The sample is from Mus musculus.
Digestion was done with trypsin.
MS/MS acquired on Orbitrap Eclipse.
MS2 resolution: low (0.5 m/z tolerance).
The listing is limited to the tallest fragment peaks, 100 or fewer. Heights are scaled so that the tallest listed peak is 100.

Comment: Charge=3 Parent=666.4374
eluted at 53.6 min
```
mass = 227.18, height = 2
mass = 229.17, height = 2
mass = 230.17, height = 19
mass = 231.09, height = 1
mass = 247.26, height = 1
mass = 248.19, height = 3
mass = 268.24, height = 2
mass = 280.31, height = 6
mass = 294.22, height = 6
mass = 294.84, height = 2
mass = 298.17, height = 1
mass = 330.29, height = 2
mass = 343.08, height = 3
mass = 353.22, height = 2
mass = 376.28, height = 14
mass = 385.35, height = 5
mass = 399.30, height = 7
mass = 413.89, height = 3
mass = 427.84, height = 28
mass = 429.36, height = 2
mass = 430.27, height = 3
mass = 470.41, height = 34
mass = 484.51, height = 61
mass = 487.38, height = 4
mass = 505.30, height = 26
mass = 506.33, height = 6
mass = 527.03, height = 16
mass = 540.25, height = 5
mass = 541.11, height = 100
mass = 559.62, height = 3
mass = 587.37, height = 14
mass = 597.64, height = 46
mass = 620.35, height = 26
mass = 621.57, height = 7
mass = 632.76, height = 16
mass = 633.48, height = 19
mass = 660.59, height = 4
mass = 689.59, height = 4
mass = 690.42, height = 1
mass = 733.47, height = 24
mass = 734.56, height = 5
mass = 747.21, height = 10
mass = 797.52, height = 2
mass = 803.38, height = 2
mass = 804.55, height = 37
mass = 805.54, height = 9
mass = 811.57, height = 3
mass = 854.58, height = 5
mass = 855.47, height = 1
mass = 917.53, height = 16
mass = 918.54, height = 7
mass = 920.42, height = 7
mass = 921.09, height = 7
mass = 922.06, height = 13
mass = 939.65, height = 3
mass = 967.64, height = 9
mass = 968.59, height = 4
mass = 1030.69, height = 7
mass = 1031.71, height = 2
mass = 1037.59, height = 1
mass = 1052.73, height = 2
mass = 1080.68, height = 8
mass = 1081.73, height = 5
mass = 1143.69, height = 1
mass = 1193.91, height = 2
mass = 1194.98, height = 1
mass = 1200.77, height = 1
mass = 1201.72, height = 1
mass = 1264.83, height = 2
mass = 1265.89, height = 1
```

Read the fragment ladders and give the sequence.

Charge 3+ and m/z 666.4374 put the neutral mass of the precursor at 1996.290 Da.

We read the y series from the C-terminus, starting from water plus a proton (19.018):
y1 376.28: +357.26 = K(+229.16)
y2 505.30: +129.02 = E
y3 620.35: +115.05 = D
y4 733.47: +113.12 = L/I
y5 804.55: +71.08 = A
y6 917.53: +112.98 = L/I
y7 1030.69: +113.16 = L/I
y8 1143.69: +113.00 = L/I
y9 1200.77: +57.08 = G
From the last y ion to the intact peptide (MH+): 796.53 = a stretch of undetermined residues

b ions in order from the N-terminus, measured from a proton (1.007):
b1 587.37: +586.36 = K(+229.16) with the terminal +229.16
b3 797.52: +210.15 = a gap, perhaps L/I + P
b4 854.58: +57.06 = G
b5 967.64: +113.06 = L/I
b6 1080.68: +113.04 = L/I
b7 1193.91: +113.23 = L/I
b8 1264.83: +70.92 = A

The steps fix (tmt)-K(tmt)(210.15 Da)GLLLALDEK(tmt), where a mass stands for residues that they leave open. L is written for L/I.

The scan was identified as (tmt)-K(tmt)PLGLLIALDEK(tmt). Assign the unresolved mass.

PL accounts for the 210.15 gap (calc. 210.137).
Whole peptide: calculated 1996.290 Da, measured 1996.290.

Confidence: very high
Peak assignments: {"376.28": "y1", "505.30": "y2", "620.35": "y3", "733.47": "y4", "804.55": "y5", "917.53": "y6", "1030.69": "y7", "1143.69": "y8", "1200.77": "y9", "587.37": "b1", "294.22": "b1^2+", "797.52": "b3", "399.30": "b3^2+", "854.58": "b4", "427.84": "b4^2+", "967.64": "b5", "484.51": "b5^2+", "1080.68": "b6", "541.11": "b6^2+", "1193.91": "b7", "597.64": "b7^2+", "1264.83": "b8", "632.76": "b8^2+", "689.59": "b9^2+", "747.21": "b10^2+", "811.57": "b11^2+", "487.38": "y2-18", "939.65": "a5", "506.33": "y2 isotope", "734.56": "y4 isotope", "805.54": "y5 isotope", "855.47": "b4 isotope", "918.54": "y6 isotope", "968.59": "b5 isotope", "1031.71": "y7 isotope", "1081.73": "b6 isotope", "1194.98": "b7 isotope", "1201.72": "y9 isotope", "1265.89": "b8 isotope"}